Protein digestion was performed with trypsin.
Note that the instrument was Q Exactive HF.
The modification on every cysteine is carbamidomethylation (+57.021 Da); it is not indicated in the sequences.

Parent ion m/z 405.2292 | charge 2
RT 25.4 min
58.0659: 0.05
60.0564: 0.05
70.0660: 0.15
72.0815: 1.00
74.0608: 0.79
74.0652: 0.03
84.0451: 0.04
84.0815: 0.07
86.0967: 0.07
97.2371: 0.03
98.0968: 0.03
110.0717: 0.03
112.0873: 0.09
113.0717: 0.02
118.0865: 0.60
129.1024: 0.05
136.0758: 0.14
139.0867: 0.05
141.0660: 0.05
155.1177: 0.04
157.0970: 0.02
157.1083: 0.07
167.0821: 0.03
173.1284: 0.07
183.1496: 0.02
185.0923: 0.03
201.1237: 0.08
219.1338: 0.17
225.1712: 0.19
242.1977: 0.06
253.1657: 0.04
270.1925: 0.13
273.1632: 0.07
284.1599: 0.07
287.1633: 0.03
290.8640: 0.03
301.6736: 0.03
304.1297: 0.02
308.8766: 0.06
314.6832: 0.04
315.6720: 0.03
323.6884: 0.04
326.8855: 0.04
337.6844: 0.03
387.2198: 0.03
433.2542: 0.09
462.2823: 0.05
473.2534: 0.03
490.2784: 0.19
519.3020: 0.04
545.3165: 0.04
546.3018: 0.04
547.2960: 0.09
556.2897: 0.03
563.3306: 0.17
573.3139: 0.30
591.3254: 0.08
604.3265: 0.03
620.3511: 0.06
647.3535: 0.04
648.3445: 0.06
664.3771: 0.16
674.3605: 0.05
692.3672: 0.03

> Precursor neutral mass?
The calculation (m/z − 1.00728) × 2 returns 808.444 Da.

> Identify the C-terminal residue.
V, valine.

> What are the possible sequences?
- RIYGTTV, probability 99%

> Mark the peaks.
72.0815: imm(V)
74.0608: imm(T)
86.0967: imm(L/I)
112.0873: imm(R-NH3)
118.0865: y1
136.0758: imm(Y)
201.1237: y2-H2O
219.1338: y2
242.1977: a2
253.1657: b2-NH3
270.1925: b2
287.1633: b5-H2O 2+
337.6844: b6-H2O 2+
433.2542: b3
462.2823: a4
473.2534: b4-NH3
490.2784: b4
563.3306: a5
573.3139: b5-H2O
591.3254: b5
664.3771: a6
674.3605: b6-H2O
692.3672: b6

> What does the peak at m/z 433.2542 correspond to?
That's b3 at m/z 433.2542, in other words the first 3 residues (RIY), charge 1+.